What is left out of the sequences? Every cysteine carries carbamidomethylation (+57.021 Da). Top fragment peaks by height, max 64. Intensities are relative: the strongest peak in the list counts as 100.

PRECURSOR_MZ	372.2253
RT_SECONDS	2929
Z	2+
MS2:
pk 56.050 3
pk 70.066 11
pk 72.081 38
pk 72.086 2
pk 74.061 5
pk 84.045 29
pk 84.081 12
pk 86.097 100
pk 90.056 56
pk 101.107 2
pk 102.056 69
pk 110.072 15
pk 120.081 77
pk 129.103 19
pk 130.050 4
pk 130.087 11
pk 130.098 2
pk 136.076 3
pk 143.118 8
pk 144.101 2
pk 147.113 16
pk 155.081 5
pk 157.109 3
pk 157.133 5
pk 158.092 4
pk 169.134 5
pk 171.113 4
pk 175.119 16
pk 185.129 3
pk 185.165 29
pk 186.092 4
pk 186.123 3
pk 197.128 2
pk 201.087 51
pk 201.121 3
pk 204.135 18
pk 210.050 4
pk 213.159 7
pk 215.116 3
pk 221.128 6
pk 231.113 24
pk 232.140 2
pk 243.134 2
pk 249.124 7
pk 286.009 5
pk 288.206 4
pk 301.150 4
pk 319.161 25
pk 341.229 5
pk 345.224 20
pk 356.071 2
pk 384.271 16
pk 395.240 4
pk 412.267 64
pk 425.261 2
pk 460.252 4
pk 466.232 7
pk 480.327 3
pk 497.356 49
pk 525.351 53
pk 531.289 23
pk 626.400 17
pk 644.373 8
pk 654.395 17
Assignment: RLAALEA
Conf.: uncertain, 40%
Lower-ranked matches: RIAALEA (outside chance, 20%); VLADLGR (outside chance, 20%); none of these (outside chance, 20%)
Observed mass: 742.436 Da
Peak annotations under the best match: 90.056 (y1), 341.229 (b3), 412.267 (b4), 525.351 (b5), 654.395 (b6), 201.087 (y2-H2O), 395.240 (b4-NH3), 384.271 (a4), 497.356 (a5), 626.400 (a6), 84.045 (imm(E-H2O)), 86.097 (imm(L/I)), 102.056 (imm(E))

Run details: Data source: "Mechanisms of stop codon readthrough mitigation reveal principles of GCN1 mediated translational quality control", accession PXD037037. The study covers Caenorhabditis elegans and Homo sapiens. For digestion, trypsin was used. Fragmentation was carried out by HCD, with Q Exactive HF as the instrument.